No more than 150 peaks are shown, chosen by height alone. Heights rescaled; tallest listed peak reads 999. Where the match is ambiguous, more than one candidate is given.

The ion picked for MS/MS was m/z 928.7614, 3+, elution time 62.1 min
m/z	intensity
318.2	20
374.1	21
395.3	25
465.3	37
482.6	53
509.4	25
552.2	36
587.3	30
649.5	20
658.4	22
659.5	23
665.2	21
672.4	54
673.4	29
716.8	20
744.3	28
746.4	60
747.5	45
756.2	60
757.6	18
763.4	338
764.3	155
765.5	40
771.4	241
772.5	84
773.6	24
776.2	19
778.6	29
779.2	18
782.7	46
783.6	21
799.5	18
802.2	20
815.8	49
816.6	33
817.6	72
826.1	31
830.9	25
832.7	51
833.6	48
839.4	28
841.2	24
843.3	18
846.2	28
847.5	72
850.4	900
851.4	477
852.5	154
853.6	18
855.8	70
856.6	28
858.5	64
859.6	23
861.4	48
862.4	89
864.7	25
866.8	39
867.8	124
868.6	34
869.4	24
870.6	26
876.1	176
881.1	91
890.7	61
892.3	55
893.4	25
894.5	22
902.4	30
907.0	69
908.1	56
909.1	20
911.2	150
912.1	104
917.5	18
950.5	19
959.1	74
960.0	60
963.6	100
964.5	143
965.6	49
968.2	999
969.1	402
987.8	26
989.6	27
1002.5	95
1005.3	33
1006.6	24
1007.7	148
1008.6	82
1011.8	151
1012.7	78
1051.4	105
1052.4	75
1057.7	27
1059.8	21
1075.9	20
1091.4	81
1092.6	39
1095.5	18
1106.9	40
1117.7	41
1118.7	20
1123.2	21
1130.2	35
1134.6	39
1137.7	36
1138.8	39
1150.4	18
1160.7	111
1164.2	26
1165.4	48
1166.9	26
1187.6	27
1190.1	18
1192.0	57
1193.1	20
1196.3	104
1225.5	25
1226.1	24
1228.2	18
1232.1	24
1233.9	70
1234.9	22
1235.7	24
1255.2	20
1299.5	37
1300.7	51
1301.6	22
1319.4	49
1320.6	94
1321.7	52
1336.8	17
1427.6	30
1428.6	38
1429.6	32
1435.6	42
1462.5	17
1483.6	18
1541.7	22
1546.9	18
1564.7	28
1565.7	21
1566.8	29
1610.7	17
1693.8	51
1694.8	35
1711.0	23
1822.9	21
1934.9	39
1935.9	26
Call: ALPIGGYVSM[+15.9949]EGEDEEQISPNSFGNK - very high, 99%
PTMs: oxidation on M10 | Intensity explained: 50% | Cleavages seen: 17 of 25 | From protein: Zinc metalloprotease (rasP, A0AB74R0M6) | Taxon: Clostridioides difficile | Neutral mass: 2783.262 Da | Residues whose order the peaks leave open: A1-L2, P3-I4, M10-E11, G12-E13, P20-N21, G24-K26
Ion assignments: 318.2 = y3; 465.3 = y4; 552.2 = y5; 763.4 = y7; 850.4 = y8; 963.6 = y9; 1091.4 = y10; 1007.7 = y18(2+); 1300.7 = y24(2+); 395.3 = b4; 509.4 = b6; 672.4 = b7; 771.4 = b8; 858.5 = b9; 1134.6 = b11; 1320.6 = b13; 1435.6 = b14; 1564.7 = b15; 1693.8 = b16; 911.2 = b17(2+); 1934.9 = b18; 968.2 = b18(2+); 1011.8 = b19(2+); 1160.7 = b22(2+); 1002.5 = b19-H2O(2+); 1051.4 = b20-H2O(2+) or b20-NH3(2+); 673.4 = b7 M+1; 764.3 = y7 M+1; 772.5 = b8 M+1; 851.4 = y8 M+1; 859.6 = b9 M+1; 1092.6 = y10 M+1; 1321.7 = b13 M+1; 1565.7 = b15 M+1; 1694.8 = b16 M+1; 1935.9 = b18 M+1

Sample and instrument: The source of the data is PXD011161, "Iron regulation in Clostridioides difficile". The sample comes from Clostridioides difficile 050-P50-2011. Recorded for this sample: material: cells (cytoplasmic proteome); genotype: wild type; treatment: low iron; dose: 0.2 µM iron; time: exponential growth phase; medium: Clostridium difficile minimal medium (CDMM). Protease used: trypsin. The mass spectrometer used was LTQ Orbitrap Elite, with CID as the fragmentation method. Expect fragment mass errors of up to 0.5 m/z.